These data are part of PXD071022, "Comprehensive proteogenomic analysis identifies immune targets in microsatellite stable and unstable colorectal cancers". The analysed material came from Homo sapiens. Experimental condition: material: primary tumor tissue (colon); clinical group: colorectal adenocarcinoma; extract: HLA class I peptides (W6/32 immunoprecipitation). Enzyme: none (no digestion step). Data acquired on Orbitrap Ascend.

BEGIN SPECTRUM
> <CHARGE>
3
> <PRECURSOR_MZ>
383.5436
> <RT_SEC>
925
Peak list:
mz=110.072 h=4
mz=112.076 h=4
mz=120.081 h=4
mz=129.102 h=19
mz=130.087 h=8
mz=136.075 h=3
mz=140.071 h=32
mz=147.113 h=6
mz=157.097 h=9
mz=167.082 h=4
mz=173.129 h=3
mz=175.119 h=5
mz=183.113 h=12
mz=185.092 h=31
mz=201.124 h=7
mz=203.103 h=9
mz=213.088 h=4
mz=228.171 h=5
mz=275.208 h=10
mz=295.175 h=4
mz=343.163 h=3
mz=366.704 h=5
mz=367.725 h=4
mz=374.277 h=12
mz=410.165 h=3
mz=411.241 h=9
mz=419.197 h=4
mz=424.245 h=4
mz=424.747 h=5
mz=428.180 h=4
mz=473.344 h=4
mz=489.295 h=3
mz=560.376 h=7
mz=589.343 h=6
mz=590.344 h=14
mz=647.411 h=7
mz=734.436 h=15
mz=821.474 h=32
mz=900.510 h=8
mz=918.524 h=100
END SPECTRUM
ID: ETPSSSSVVKK
Probability correct: 0.99
Next best: n/a
Modifications: none; Chemical formula: C48H85N13O19; Explained intensity: 70%; Bonds covered: 9 of 10; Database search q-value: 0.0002; Species: Homo sapiens; Precursor neutral mass: 1147.609 Da
Identified fragments: 147.11 y1, 275.21 y2, 374.28 y3, 473.34 y4, 560.38 y5, 647.41 y6, 734.44 y7, 367.73 y7²⁺, 821.47 y8, 411.24 y8²⁺, 918.52 y9, 129.10 y1-H2O, 130.09 y1-NH3, 900.51 y9-H2O, 213.09 b2-H2O, 203.10 a2, 157.10 PS-CO internal, 167.08 PS-H2O internal, 185.09 PS internal, 228.17 VK internal